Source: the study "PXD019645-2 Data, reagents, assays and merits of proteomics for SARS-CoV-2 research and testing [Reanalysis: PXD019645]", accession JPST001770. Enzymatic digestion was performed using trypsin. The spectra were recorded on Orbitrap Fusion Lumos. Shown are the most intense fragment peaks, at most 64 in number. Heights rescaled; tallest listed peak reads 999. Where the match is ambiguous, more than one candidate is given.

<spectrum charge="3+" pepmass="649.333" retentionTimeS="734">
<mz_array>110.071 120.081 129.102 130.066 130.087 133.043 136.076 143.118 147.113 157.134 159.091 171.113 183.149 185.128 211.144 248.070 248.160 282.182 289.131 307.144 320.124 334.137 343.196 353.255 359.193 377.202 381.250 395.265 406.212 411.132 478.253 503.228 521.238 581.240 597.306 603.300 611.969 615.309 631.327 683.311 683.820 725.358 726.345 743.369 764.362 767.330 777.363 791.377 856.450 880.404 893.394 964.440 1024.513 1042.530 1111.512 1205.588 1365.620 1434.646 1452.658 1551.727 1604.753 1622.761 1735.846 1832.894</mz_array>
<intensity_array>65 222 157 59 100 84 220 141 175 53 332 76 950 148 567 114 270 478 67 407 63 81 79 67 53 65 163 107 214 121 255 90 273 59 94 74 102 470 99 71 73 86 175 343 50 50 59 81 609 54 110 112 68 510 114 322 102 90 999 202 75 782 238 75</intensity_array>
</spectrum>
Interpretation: LPIAVSC(cam)YWLQHTETK (very high)
Mods: carbamidomethylation on C7
Chemical formula: C89H136N22O25S
Monoisotopic mass: 1944.9768 Da
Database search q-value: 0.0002
Neutral mass: 1944.977 Da
Residues whose order the peaks leave open: none
Annotation: 110.071 immonium H, 129.102 y(1)-H2O, 130.087 y(1)-NH3, 133.043 immonium C(cam), 136.076 immonium Y, 143.118 AV-CO internal, 147.113 y(1), 157.134 IA-CO internal, 159.091 immonium W, 171.113 AV internal, 183.149 a(2), 185.128 IA internal, 211.144 b(2), 248.070 SC(cam) internal, 248.160 y(2), 282.182 PIA internal, 359.193 y(3)-H2O, 377.202 y(3), 381.250 PIAV internal, 395.265 b(4), 411.132 SC(cam)Y internal, 478.253 y(4), 603.300 y(9)^2, 615.309 y(5), 683.311 y(10)^2, 725.358 y(6)-H2O, 726.345 y(6)-NH3, 743.369 y(6), 856.450 y(7), 1024.513 y(8)-H2O, 1042.530 y(8), 1205.588 y(9), 1365.620 y(10), 1434.646 y(11)-H2O, 1452.658 y(11), 1551.727 y(12), 1604.753 y(13)-H2O, 1622.761 y(13), 1735.846 y(14), 1832.894 y(15)